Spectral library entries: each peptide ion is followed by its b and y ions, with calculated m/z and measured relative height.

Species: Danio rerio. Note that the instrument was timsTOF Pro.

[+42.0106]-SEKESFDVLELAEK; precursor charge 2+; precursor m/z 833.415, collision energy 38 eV
1519.716  13 <b13>
1319.637  6 <b11>
1279.642  6 <y11>
1206.552  6 <b10>
1150.599  55 <y10>
1077.510  8 <b9>
1063.567  29 <y9>
964.426  15 <b8>
916.499  22 <y8>
865.357  45 <b7>
801.472  67 <y7>
750.330  23 <b6>
702.403  27 <y6>
603.262  38 <b5>
589.319  37 <y5>
516.230  100 <b4>
460.277  73 <y4>
387.187  33 <b3>
347.193  48 <y3>
276.155  37 <y2>

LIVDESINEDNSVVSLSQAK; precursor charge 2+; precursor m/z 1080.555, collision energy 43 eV
1590.797  6 <y15>
1503.765  12 <y14>
1428.685  29 <b13>
1390.681  6 <y13>
1329.617  6 <b12>
1276.638  7 <y12>
1147.595  6 <y11>
1128.542  6 <b10>
1032.568  21 <y10>
1013.515  44 <b9>
918.525  28 <y9>
884.472  28 <b8>
831.493  21 <y8>
770.429  15 <b7>
732.425  78 <y7>
657.345  58 <b6>
633.357  72 <y6>
570.313  38 <b5>
546.325  43 <y5>
441.271  21 <b4>
433.241  100 <y4>
346.208  24 <y3>
227.175  21 <b2>
218.150  23 <y2>

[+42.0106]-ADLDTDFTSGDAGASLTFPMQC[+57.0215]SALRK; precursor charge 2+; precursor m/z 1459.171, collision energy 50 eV
1538.782  10 <y13>
1451.750  24 <y12>
1338.666  14 <y11>
1251.501  33 <b12>
1237.618  23 <y10>
1090.550  100 <y9>
1065.437  10 <b10>
993.497  43 <y8>
921.384  64 <b8>
862.456  45 <y7>
820.336  10 <b7>
734.398  52 <y6>
673.268  41 <b6>
574.367  10 <y5>
558.241  78 <b5>
487.335  48 <y4>
457.193  34 <b4>
416.298  10 <y3>
342.166  24 <b3>
303.214  44 <y2>

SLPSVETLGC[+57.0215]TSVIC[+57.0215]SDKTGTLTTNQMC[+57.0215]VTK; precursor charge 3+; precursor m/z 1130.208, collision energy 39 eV
1697.820  15 <y15>
1621.756  52 <b30²⁺>
1502.708  18 <y27²⁺>
1453.174  63 <y26²⁺>
1444.735  88 <b14>
1353.650  15 <y12>
1338.129  78 <y24²⁺>
1281.587  20 <y23²⁺>
1253.076  45 <y22²⁺>
1204.588  30 <b23²⁺>
1195.581  18 <y10>
1145.551  33 <b11>
1082.497  38 <y9>
1029.487  68 <y18²⁺>
1018.487  18 <b19²⁺>
981.449  68 <y8>
972.945  73 <y17²⁺>
892.930  48 <y16²⁺>
884.472  53 <b9>
880.402  20 <y7>
827.451  15 <b8>
766.359  52 <y6>
714.367  55 <b7>
638.300  15 <y5>
613.319  100 <b6>
507.260  67 <y4>
484.277  20 <b5>
385.208  45 <b4>
298.176  97 <b3>

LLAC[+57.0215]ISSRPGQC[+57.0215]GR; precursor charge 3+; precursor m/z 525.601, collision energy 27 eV
917.437  3 <y8>
901.492  14 <b8>
731.356  29 <y13²⁺>
674.814  100 <y12²⁺>
674.304  3 <y6>
639.296  67 <y11²⁺>
577.251  3 <y5>
571.327  10 <b5>
559.280  47 <y10²⁺>
520.230  5 <y4>
502.738  17 <y9²⁺>
459.222  15 <y8²⁺>
458.243  5 <b4>
415.706  14 <y7²⁺>
392.171  8 <y3>
298.213  2 <b3>
227.175  26 <b2>

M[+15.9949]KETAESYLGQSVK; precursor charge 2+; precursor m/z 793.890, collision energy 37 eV
1311.643  12 <y12>
1182.600  12 <y11>
1081.552  14 <y10>
1069.487  26 <b9>
1010.515  39 <y9>
956.403  16 <b8>
881.473  55 <y8>
794.441  16 <y7>
793.340  34 <b7>
706.308  13 <b6>
631.377  58 <y6>
577.265  56 <b5>
518.293  83 <y5>
506.228  51 <b4>
461.272  51 <y4>
405.180  83 <b3>
333.213  100 <y3>
276.138  38 <b2>

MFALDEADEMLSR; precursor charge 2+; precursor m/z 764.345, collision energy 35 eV
1266.538  18 <b11>
1249.573  35 <y11>
1178.536  16 <y10>
1065.452  29 <y9>
950.425  86 <y8>
893.371  21 <b8>
821.382  73 <y7>
778.344  16 <b7>
750.345  57 <y6>
707.307  9 <b6>
635.318  34 <y5>
578.264  62 <b5>
506.276  63 <y4>
463.237  21 <b4>
375.235  19 <y3>
350.153  11 <b3>
279.116  100 <b2>
262.151  46 <y2>

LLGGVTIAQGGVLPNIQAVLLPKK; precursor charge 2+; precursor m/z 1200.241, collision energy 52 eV
1390.805  20 <b15>
1333.857  20 <y12>
1220.772  23 <y11>
1179.710  21 <b13>
1066.625  16 <b12>
1009.677  8 <y9>
967.557  14 <b11>
910.536  20 <b10>
896.593  28 <y8>
853.514  8 <b9>
768.534  30 <y7>
725.456  17 <b8>
697.497  15 <y6>
654.419  51 <b7>
598.429  14 <y5>
541.334  46 <b6>
485.345  24 <y4>
440.287  44 <b5>
372.261  100 <y3>
341.218  9 <b4>
275.208  13 <y2>

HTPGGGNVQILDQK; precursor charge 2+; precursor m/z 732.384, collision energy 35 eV
1326.701  12 <y13>
1225.654  40 <y12>
1189.596  7 <b12>
1074.569  6 <b11>
961.485  6 <b10>
744.425  13 <y6>
720.342  31 <b8>
616.366  14 <y5>
507.231  42 <b6>
503.282  31 <y4>
450.210  20 <b5>
390.198  30 <y3>
336.167  47 <b3>
275.171  24 <y2>
239.114  100 <b2>

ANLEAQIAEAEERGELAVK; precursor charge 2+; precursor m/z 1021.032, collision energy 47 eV
1542.812  91 <y14>
1425.697  36 <b13>
1301.670  17 <y12>
1230.632  17 <y11>
1101.590  64 <y10>
1030.553  42 <y9>
940.473  25 <b9>
901.510  43 <y8>
811.431  51 <b8>
772.468  25 <y7>
740.394  28 <b7>
627.310  62 <b6>
499.251  21 <b5>
430.302  100 <y4>
428.214  43 <b4>
299.171  91 <b3>

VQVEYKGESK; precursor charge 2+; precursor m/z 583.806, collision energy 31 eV
1067.537  7 <y9>
1020.500  17 <b9>
939.478  65 <y8>
933.468  10 <b8>
840.410  75 <y7>
804.425  17 <b7>
747.404  9 <b6>
711.367  96 <y6>
619.309  25 <b5>
548.304  45 <y5>
456.245  20 <b4>
420.209  100 <y4>
363.187  20 <y3>
327.203  39 <b3>
234.145  8 <y2>
228.134  32 <b2>

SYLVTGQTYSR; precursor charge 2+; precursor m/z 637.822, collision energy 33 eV
1024.542  28 <y9>
911.458  86 <y8>
850.430  27 <b8>
812.390  85 <y7>
711.342  52 <y6>
654.321  29 <y5>
621.324  23 <b6>
564.303  38 <b5>
526.262  34 <y4>
463.255  33 <b4>
425.214  13 <y3>
364.187  100 <b3>
262.151  33 <y2>
251.103  87 <b2>

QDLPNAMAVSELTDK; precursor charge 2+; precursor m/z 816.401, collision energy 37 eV
1388.709  32 <y13>
1275.625  29 <y12>
1178.572  15 <y11>
940.456  16 <b9>
862.452  18 <y8>
791.415  16 <y7>
770.350  84 <b7>
692.346  35 <y6>
639.310  66 <b6>
568.273  34 <b5>
476.271  100 <y4>
454.230  89 <b4>
363.187  74 <y3>
357.177  74 <b3>